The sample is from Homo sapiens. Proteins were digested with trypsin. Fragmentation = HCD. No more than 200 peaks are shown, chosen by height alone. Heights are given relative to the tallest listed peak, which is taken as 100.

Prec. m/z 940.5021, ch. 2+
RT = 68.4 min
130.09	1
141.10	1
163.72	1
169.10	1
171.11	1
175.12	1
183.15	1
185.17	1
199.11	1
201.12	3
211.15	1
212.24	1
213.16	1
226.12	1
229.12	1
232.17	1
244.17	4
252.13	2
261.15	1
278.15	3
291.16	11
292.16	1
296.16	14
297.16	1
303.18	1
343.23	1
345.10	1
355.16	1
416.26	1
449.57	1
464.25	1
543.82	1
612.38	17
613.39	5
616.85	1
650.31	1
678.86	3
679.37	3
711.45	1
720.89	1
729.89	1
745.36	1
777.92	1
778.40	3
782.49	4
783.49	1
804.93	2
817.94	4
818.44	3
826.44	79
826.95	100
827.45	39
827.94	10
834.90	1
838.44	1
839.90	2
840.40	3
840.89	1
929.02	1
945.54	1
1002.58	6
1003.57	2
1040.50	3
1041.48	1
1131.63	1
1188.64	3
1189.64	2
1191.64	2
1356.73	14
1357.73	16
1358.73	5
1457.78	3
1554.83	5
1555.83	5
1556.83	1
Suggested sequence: DLPPTPAGEGYAVPVIQR [0.99]
Elemental formula: C85H134N22O26
Precursor error: +3.0 ppm
Share of listed intensity explained: 87%
Peak identities:
141.10: internal PA-CO
169.10: internal PA
171.11: internal AV
175.12: y1
183.15: internal LP-CO
185.17: internal VI-CO
199.11: internal PT
201.12: a2
211.15: internal LP
213.16: internal VI
226.12: internal PAG
229.12: b2
278.15: internal PPT-H2O
296.16: internal PPT
297.16: internal PPT isotope
303.18: y2
355.16: internal PAGE
416.26: y3
464.25: internal PPTPA
612.38: y5
613.39: y5 isotope
678.86: y13++
679.37: y13++ isotope
711.45: y6
777.92: y15++
782.49: y7
783.49: y7 isotope
817.94: y16-NH3++
818.44: y16-NH3++ isotope
826.44: y16++
826.95: y16++ isotope
827.45: y16++ 2nd isotope
827.94: y16++ 3rd isotope
945.54: y8
1002.58: y9
1188.64: y11
1189.64: y11 isotope
1356.73: y13
1357.73: y13 isotope
1358.73: y13 2nd isotope
1457.78: y14
1554.83: y15
1555.83: y15 isotope
1556.83: y15 2nd isotope